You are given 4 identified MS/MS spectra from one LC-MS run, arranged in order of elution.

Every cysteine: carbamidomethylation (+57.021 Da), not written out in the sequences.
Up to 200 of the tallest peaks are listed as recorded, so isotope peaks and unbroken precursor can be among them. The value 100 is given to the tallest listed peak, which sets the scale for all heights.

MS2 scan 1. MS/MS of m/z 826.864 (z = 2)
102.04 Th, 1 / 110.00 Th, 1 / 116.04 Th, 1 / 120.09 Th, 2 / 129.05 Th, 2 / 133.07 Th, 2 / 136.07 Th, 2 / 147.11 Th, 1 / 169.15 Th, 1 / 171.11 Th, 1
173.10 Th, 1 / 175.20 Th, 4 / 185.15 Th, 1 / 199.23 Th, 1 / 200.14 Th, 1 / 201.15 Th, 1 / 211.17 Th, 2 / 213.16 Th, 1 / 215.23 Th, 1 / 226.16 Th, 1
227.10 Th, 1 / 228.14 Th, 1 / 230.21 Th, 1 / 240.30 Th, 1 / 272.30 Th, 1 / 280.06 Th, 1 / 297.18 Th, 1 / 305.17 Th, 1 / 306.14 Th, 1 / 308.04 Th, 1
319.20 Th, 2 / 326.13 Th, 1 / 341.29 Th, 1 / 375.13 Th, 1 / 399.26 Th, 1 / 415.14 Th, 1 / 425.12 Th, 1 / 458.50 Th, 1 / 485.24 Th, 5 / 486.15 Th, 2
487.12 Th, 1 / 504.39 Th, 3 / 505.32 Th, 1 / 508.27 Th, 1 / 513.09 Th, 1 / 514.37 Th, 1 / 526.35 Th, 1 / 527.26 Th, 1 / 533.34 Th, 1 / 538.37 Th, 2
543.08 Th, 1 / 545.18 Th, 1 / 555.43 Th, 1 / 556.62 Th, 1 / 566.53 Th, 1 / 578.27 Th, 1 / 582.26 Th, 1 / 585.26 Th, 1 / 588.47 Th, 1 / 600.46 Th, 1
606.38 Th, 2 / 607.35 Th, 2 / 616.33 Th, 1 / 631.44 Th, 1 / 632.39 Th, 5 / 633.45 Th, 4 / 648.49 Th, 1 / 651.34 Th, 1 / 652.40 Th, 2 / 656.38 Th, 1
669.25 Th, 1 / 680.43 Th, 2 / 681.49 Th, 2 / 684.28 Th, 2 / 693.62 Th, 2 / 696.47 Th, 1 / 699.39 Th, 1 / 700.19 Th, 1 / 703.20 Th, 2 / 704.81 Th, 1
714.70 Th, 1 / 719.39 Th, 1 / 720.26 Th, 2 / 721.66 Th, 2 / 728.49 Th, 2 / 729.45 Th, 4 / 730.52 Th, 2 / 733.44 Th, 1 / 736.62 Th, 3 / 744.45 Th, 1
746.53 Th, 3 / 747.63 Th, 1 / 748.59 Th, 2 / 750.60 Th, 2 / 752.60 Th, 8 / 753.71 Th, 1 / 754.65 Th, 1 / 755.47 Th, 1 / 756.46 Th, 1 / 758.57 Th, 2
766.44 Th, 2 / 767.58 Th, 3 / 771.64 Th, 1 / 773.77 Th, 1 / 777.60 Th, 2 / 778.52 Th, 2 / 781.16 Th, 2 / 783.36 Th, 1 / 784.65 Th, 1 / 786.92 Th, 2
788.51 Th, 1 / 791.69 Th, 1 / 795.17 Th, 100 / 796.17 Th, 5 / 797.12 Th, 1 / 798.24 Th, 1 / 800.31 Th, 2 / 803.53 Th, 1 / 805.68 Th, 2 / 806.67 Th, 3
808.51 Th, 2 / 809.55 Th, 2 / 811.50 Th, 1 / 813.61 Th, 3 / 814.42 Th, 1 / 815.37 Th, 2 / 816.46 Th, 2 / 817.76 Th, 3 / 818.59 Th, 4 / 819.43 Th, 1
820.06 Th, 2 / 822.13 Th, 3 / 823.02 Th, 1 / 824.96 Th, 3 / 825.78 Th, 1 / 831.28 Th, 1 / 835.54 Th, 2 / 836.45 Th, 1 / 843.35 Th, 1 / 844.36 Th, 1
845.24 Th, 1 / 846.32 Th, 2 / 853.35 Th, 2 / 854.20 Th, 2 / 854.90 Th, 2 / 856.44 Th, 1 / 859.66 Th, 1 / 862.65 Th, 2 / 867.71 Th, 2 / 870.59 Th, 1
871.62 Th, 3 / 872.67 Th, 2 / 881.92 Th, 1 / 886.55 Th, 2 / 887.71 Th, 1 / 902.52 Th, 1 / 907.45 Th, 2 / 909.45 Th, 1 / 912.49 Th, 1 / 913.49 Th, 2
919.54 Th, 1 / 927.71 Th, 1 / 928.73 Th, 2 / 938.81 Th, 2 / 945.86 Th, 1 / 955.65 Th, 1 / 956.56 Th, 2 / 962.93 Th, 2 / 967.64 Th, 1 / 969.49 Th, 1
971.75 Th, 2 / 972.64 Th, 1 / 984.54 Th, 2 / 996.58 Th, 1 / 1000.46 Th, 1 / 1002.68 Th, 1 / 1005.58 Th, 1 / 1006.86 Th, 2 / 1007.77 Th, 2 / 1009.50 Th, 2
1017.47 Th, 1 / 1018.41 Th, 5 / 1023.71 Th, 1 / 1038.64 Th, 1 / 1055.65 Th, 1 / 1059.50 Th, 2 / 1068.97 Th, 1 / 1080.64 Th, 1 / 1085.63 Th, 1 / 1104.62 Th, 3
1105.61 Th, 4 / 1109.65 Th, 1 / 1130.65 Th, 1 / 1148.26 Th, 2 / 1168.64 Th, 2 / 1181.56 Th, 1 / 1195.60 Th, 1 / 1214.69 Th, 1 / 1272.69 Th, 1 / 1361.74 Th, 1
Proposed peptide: ARFEELCM(ox)DYFR
How sure: 0.90
PTMs: oxidation on M8; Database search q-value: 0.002; Neutral mass: 1651.713 Da
Fragment annotation:
m/z 485.24: y3
m/z 175.20: y1
m/z 633.45: b5
m/z 504.39: b4
m/z 746.53: b6
m/z 1168.64: b9
m/z 120.09: imm F
m/z 486.15: y3 isotope
m/z 136.07: imm Y
m/z 505.32: b4 isotope
m/z 747.63: b6 isotope

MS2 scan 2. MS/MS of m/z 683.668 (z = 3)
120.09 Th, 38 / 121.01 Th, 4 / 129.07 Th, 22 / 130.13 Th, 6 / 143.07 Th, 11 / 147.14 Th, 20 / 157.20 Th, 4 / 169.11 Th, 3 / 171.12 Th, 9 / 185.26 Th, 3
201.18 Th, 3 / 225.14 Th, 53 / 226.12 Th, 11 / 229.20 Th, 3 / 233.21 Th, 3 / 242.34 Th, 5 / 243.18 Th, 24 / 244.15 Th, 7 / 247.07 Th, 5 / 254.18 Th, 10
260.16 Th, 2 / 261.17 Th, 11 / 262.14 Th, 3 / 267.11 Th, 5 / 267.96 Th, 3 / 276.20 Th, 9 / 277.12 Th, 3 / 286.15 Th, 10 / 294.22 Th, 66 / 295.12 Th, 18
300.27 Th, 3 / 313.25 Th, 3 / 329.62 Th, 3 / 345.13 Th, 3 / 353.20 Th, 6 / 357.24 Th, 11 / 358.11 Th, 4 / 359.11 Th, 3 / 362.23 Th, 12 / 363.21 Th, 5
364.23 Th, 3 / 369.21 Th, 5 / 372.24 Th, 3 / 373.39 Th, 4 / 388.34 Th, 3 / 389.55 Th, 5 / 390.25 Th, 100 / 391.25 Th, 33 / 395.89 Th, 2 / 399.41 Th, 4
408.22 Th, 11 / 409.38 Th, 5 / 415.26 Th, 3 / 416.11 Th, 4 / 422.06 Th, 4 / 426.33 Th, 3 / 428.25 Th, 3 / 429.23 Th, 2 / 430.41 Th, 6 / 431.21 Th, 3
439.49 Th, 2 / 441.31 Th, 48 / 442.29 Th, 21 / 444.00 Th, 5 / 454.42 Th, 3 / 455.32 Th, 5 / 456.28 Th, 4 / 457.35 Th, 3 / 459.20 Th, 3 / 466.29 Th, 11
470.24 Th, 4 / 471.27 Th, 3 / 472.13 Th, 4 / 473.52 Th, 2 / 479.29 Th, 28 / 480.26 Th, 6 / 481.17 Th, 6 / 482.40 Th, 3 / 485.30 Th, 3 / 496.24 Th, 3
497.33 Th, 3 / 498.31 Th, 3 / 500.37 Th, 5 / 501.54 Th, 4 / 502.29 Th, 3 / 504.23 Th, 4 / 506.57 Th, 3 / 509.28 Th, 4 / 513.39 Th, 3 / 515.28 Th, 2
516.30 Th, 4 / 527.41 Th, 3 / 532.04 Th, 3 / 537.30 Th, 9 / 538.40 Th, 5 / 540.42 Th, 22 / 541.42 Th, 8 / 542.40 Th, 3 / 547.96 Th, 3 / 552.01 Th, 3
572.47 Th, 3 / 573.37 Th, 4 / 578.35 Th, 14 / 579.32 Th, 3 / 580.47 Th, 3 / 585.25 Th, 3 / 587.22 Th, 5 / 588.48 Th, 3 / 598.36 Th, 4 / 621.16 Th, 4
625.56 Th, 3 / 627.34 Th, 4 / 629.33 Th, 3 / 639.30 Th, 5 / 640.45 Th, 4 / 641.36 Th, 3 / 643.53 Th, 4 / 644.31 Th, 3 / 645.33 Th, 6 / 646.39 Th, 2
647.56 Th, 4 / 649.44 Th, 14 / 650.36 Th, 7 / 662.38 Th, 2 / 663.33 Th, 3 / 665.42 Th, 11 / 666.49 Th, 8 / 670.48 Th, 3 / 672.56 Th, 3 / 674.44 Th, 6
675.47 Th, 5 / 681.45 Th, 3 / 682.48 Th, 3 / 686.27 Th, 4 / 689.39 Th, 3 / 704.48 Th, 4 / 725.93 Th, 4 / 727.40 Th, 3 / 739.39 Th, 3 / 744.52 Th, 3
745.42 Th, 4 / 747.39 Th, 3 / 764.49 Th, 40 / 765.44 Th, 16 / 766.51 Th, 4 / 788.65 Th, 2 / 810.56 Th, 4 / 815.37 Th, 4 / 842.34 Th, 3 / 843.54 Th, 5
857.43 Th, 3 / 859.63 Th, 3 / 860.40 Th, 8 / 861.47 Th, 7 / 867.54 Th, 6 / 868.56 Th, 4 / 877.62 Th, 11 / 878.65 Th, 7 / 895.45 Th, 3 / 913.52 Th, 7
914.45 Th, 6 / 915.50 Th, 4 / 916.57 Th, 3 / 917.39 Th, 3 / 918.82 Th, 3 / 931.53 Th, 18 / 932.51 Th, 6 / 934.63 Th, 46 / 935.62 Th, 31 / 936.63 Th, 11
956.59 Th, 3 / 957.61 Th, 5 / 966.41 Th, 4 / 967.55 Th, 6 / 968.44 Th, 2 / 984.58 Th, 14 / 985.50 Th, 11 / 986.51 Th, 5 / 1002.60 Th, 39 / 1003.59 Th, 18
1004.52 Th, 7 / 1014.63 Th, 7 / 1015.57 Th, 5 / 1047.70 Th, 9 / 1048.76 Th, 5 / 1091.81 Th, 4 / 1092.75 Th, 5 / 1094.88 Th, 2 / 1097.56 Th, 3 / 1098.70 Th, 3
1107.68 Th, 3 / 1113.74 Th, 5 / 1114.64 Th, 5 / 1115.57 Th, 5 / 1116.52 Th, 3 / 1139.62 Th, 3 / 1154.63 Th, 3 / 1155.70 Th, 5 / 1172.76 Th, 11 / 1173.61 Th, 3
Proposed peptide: AGSGDQQTDAAIGLDAVAFNK
How sure: 0.99
PTMs: none; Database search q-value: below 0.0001; Neutral mass: 2047.982 Da
Fragment annotation:
m/z 390.25: y3-H2O
m/z 934.63: y9
m/z 764.49: y7
m/z 1002.60: b11
m/z 120.09: imm F
m/z 391.25: y3-H2O isotope
m/z 935.62: y9 isotope
m/z 479.29: y4
m/z 243.18: y2-H2O
m/z 129.07: b2
m/z 147.14: y1
m/z 931.53: b10
m/z 1003.59: b11 isotope
m/z 765.44: y7 isotope
m/z 649.44: y6
m/z 578.35: y5
m/z 877.62: y8
m/z 466.29: b10^2+
m/z 261.17: y2
m/z 408.22: y3
m/z 1047.70: y10
m/z 860.40: b9
m/z 878.65: y8 isotope
m/z 650.36: y6 isotope
m/z 932.51: b10 isotope
m/z 480.26: y4 isotope
m/z 1048.76: y10 isotope
m/z 745.42: b8
m/z 516.30: b6
m/z 579.32: y5 isotope

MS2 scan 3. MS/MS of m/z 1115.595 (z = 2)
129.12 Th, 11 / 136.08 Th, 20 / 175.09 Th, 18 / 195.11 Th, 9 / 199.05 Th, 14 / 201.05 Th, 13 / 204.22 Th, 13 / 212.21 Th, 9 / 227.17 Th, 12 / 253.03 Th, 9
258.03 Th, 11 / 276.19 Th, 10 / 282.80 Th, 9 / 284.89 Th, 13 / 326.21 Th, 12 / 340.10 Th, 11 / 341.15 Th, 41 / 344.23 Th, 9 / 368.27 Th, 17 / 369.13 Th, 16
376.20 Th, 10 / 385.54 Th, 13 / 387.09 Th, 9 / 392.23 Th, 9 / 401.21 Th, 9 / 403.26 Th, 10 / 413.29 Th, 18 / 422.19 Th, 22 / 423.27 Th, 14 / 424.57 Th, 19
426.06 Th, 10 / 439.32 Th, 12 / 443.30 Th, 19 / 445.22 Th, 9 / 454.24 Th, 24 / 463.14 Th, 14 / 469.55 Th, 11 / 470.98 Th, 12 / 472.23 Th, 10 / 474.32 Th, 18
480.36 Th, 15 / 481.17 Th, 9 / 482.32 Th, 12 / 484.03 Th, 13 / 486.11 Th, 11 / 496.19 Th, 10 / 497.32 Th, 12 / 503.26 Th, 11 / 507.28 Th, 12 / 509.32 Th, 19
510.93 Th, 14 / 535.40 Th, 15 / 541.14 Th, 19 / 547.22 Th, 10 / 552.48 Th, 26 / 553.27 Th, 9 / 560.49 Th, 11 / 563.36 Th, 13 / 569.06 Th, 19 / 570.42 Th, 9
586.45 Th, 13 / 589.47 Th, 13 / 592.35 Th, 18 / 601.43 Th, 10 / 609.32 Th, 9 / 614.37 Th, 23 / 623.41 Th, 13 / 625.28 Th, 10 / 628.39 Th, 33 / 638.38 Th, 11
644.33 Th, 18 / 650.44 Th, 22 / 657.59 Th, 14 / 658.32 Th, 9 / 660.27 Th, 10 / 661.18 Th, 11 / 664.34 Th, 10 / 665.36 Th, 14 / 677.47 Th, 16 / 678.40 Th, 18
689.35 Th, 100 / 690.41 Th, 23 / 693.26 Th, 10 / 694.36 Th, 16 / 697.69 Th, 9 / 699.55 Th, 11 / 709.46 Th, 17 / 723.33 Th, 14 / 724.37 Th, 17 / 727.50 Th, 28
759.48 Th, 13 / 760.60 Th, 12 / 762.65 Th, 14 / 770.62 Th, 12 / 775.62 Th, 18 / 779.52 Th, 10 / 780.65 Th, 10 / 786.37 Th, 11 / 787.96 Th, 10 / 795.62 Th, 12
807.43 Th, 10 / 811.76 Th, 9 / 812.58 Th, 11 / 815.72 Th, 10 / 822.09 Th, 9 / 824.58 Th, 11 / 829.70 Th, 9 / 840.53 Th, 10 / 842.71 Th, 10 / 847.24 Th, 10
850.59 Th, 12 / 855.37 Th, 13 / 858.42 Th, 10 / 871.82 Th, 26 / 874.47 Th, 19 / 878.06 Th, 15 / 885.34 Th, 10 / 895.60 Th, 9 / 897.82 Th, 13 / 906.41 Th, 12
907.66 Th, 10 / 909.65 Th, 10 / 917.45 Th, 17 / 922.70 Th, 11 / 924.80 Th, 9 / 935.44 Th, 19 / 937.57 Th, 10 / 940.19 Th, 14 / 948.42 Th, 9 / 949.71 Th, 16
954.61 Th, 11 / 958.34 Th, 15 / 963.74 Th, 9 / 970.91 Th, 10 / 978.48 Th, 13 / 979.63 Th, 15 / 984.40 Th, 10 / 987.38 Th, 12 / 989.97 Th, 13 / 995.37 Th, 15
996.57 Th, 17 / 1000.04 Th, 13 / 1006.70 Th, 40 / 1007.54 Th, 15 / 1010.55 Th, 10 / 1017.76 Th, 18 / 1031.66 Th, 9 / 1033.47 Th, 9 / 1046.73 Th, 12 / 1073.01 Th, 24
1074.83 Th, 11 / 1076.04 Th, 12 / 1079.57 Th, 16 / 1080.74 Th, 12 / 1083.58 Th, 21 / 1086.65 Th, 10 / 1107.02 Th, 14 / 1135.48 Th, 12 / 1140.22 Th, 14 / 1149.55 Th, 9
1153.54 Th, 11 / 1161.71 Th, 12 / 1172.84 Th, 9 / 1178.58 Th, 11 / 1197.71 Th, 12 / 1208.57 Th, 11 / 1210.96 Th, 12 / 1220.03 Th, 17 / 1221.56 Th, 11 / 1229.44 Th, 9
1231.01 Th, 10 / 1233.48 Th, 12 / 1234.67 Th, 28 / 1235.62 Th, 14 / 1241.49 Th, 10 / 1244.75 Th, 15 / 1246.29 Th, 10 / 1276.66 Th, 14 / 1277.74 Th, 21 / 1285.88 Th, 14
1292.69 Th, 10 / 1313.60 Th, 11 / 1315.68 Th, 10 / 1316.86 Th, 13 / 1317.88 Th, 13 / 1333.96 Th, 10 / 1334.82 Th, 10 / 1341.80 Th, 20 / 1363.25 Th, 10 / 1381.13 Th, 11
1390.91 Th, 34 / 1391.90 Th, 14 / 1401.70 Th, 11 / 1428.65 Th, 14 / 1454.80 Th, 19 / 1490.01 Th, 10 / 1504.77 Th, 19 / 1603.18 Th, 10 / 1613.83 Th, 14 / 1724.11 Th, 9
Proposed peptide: IINISSVIGVGGNPGQANYAASK
How sure: 0.99
PTMs: none; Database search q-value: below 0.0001; Neutral mass: 2229.175 Da
Fragment annotation:
m/z 341.15: b3
m/z 1006.70: y10
m/z 1390.91: y15
m/z 628.39: b6
m/z 1234.67: y13
m/z 727.50: b7
m/z 454.24: b4
m/z 136.08: imm Y
m/z 996.57: b10
m/z 709.46: b7-H2O
m/z 724.37: y7
m/z 1007.54: y10 isotope
m/z 979.63: b10-NH3
m/z 1235.62: y13 isotope
m/z 1391.90: y15 isotope
m/z 227.17: b2
m/z 812.58: a8
m/z 909.65: y9
m/z 840.53: b8
m/z 376.20: y4

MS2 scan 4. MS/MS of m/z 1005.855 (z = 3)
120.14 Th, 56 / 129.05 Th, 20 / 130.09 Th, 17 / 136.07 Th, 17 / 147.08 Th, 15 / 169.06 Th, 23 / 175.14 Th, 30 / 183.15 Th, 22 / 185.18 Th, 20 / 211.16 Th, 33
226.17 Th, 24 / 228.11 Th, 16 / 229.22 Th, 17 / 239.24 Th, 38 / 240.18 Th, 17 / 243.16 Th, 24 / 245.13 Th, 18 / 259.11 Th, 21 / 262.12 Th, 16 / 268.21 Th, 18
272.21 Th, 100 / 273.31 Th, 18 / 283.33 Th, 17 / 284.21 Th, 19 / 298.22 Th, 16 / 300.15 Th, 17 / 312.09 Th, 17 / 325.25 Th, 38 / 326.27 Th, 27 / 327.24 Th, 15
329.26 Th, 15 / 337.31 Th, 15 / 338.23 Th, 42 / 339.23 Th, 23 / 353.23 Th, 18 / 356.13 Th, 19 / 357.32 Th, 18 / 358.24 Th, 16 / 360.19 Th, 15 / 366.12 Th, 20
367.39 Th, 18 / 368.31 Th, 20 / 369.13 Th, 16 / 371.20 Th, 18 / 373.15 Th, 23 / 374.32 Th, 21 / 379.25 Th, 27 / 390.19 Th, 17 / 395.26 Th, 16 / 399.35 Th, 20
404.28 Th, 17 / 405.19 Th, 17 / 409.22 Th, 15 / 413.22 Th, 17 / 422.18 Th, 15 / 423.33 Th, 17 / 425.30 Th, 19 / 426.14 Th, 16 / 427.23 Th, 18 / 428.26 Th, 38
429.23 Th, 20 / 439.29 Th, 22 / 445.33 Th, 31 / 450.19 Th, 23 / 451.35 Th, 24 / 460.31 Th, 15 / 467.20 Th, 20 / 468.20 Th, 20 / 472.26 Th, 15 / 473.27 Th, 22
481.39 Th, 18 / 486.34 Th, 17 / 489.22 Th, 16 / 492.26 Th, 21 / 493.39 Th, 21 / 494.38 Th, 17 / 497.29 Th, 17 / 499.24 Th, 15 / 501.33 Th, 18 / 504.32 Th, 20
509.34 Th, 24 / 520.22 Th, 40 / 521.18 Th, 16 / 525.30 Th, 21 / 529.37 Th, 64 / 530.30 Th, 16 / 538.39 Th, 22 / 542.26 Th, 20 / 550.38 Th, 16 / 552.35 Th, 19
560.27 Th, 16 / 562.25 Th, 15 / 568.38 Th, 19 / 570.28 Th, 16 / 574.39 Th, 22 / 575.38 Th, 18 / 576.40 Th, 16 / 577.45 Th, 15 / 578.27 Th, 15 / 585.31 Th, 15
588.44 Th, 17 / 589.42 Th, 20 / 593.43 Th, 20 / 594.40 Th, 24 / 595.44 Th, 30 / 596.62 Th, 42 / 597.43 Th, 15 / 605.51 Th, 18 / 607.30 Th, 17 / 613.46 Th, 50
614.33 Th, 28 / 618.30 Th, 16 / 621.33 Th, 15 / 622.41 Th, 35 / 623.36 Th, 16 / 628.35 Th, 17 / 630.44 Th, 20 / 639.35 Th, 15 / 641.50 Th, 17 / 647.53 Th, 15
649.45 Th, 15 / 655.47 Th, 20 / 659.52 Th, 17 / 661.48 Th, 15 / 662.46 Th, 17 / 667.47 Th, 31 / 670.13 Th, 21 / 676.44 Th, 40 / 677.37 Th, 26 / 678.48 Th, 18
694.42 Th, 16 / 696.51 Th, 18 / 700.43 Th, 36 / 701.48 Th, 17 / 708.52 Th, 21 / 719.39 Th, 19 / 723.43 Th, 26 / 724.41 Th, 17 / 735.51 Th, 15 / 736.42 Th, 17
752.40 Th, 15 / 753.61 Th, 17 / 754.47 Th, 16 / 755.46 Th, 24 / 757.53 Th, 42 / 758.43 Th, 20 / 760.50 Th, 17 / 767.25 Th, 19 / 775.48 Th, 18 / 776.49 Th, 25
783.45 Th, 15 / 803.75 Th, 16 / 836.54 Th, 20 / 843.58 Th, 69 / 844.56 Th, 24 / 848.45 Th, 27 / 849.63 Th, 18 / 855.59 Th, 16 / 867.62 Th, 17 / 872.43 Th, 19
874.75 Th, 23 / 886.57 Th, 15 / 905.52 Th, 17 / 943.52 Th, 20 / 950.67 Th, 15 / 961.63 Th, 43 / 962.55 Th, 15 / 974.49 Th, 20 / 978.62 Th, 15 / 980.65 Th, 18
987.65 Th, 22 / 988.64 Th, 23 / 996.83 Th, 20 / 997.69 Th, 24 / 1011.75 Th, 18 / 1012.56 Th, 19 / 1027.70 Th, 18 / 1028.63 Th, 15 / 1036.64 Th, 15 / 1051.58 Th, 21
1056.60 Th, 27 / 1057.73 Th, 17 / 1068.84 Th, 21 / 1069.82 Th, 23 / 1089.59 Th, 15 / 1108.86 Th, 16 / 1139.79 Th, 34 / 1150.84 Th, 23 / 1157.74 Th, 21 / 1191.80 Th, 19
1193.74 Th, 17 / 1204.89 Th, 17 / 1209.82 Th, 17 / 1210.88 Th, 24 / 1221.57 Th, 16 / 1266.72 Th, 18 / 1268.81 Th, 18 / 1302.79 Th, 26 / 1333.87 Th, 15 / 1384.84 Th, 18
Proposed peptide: LPSGGPLPELFTFSQLELQNM(ox)SPAAQVK
How sure: 0.90
PTMs: oxidation on M21; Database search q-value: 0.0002; Neutral mass: 3014.543 Da
Fragment annotation:
m/z 120.14: imm F
m/z 613.46: y6
m/z 961.63: b10
m/z 428.26: y4-NH3
m/z 700.43: y7
m/z 622.41: b7
m/z 211.16: b2
m/z 445.33: y4
m/z 595.44: y6-H2O
m/z 848.45: b9
m/z 1302.79: y23^2+
m/z 509.34: b6
m/z 183.15: a2
m/z 374.32: y3
m/z 943.52: b10-H2O or y9-H2O
m/z 719.39: b8
m/z 849.63: b9 isotope
m/z 623.36: b7 isotope
m/z 298.22: b3
m/z 1089.59: y10
m/z 962.55: b10 isotope
m/z 147.08: y1

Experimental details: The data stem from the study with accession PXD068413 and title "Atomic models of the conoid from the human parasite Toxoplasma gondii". Material from Toxoplasma gondii was analysed. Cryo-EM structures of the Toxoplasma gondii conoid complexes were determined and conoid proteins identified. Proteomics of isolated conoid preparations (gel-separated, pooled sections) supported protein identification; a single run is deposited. The sample was digested using trypsin. MS/MS acquired on Orbitrap Eclipse. Fragments were measured at unit resolution, so match them within 0.5 m/z.